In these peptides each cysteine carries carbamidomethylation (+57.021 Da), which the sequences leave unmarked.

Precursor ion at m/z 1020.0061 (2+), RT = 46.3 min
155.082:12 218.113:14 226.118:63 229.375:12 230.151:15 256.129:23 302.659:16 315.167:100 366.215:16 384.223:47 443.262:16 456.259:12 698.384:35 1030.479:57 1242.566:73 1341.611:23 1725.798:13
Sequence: TTADADARIDPDVPGTKPQA (confidence 0.90)
Modifications: none
Elemental formula: C85H139N25O33
Monoisotopic mass: 2037.9967 Da
Precursor error: +0.5 ppm
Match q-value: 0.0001
Observed mass: 2037.998 Da
Stretches of unproven order: T1-D10, P11-D12, P14-T16, Q19-A20
Labelled peaks:
155.082 → int PG
218.113 → y(2)
226.118 → int PQ
230.151 → int TK
256.129 → b(3)-H2O
315.167 → y(3)
384.223 → int PGTK
443.262 → y(4)
456.259 → int DARI
698.384 → y(7)
1030.479 → b(10)
1242.566 → b(12)

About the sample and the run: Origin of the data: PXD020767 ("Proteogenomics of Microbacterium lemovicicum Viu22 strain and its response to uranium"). Species: Microbacterium sp. LEw-1055. Experimental condition: strain: Viu22. Protein cleavage by trypsin. Instrument: Q Exactive HF.